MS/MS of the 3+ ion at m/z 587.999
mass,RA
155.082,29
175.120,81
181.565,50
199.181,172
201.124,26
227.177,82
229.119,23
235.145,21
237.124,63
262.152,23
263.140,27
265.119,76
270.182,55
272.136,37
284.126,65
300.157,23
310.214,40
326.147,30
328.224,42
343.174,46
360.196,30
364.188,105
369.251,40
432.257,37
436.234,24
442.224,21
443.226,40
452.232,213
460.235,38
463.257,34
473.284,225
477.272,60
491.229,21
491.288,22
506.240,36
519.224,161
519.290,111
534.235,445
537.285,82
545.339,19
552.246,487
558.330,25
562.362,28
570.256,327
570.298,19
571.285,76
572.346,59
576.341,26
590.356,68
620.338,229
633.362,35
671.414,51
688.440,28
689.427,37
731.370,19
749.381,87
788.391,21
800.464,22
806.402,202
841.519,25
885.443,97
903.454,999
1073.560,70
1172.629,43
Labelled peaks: [(155.082, "internal-PG"), (175.120, "y1"), (199.181, "a2"), (227.177, "b2"), (235.145, "internal-YV-CO"), (237.124, "internal-TY-CO"), (262.152, "y2"), (263.140, "internal-YV"), (265.119, "internal-TY"), (270.182, "internal-VK(+42.01)"), (284.126, "internal-PGE"), (310.214, "b3-H2O"), (328.224, "b3"), (364.188, "internal-TYV"), (369.251, "internal-VVK(+42.01)"), (432.257, "y3"), (443.226, "y8-H2O++"), (452.232, "y8++"), (463.257, "internal-TYVV"), (477.272, "internal-LTYV"), (491.288, "b4"), (519.290, "y4"), (537.285, "y9++"), (562.362, "a5"), (572.346, "b5-H2O"), (590.356, "b5"), (620.338, "y5"), (671.414, "b6-H2O"), (689.427, "b6"), (731.370, "y6-H2O"), (749.381, "y6"), (788.391, "y7-H2O"), (806.402, "y7"), (841.519, "b7-H2O"), (885.443, "y8-H2O"), (903.454, "y8"), (1073.560, "y9"), (1172.629, "y10")]
Peptide candidates:
  LLTYVVK(+42.01)PGETSK(+42.01)SR (prob. 0.90)
Chemical formula: C79H132N20O25; Calculated mass: 1760.9673 Da; Intensity explained: 61%; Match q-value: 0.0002; Protein match: Pentafunctional AROM polypeptide (ARO1, P08566); Species: Saccharomyces cerevisiae; Neutral mass: 1760.975 Da; Order not shown by the fragments: none

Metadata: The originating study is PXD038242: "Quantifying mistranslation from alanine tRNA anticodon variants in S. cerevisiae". The biological material was derived from Saccharomyces cerevisiae. The sample: material: cells; medium: medium lacking leucine and uracil. Proteins were proteolysed with trypsin. For these measurements the instrument was Orbitrap Eclipse and fragmentation was done by HCD.